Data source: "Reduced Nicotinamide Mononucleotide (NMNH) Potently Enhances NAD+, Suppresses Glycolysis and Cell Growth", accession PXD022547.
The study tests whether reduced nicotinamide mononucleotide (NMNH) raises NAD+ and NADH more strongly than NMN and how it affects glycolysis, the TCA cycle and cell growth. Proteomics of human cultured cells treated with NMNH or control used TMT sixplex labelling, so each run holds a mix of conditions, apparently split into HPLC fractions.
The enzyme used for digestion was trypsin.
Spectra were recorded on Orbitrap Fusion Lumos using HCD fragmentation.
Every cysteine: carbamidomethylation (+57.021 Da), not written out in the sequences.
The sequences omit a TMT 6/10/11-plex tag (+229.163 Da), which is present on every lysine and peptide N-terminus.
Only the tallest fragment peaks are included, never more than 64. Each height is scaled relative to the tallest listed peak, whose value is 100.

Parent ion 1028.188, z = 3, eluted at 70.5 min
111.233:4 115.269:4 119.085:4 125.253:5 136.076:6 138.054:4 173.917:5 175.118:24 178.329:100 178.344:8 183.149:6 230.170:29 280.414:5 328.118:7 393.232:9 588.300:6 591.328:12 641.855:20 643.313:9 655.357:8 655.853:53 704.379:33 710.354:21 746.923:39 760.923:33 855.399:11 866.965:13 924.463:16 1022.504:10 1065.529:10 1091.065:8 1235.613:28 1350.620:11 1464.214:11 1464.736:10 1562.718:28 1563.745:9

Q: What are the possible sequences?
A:
  YTTDNKEPIPDDGIYWQANLDR [very high, 99%]

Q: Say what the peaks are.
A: b7(2+) at 655.853, b9(2+) at 760.923, b8(2+) at 704.379, intact tag at 230.170, y10 at 1235.613, y13 at 1562.718, y1 at 175.118, b4 at 710.354, b12(2+) at 924.463, b11(2+) at 866.965, b6(2+) at 591.328, y11 at 1350.620, y8 at 1065.529, precursor-NH3(3+) at 1022.504, b1 at 393.232, b15(2+) at 1091.065, immonium Y at 136.076, y5 at 588.300

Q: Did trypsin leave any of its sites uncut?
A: The chain stayed uncut after K6, which makes 1.